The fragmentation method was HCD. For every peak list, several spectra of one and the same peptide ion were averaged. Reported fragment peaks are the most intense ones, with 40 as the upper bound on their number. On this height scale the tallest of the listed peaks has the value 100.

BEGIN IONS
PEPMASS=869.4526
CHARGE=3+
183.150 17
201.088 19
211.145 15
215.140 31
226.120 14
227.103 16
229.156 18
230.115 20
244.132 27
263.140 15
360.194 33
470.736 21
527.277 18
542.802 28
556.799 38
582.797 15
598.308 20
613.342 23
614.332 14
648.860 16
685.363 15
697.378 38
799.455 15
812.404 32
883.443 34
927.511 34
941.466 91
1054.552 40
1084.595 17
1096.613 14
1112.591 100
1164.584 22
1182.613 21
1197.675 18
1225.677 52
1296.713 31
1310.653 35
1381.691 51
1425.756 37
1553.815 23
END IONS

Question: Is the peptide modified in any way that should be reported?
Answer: Modifications to report: none.

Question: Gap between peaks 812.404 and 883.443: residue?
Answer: The spacing of 71.039 matches alanine (A), whose residue mass is 71.037.

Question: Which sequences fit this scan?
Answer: TDRIQALAGWIAEQIGADVNHATR
Match confidence: very strong

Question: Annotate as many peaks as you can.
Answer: b10 (1112.591); b11 (1225.677); y13 (1381.691); y6 (697.378); b10++ (556.799); b13 (1425.756); y12 (1310.653); y8 (883.443); y7 (812.404); b12 (1296.713); b11++ (613.342); b14 (1553.815); y11-NH3 (1164.584); y9++ (470.736); y5 (598.308); AE internal (201.088); a11 (1197.675); y10++ (527.277); a10 (1084.595); b12++ (648.860); b6 (685.363); y11-NH3++ (582.797); b5 (614.332)

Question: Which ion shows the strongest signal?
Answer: Peak m/z 1112.591 -> b10: the first 10 residues (TDRIQALAGW), charge 1+.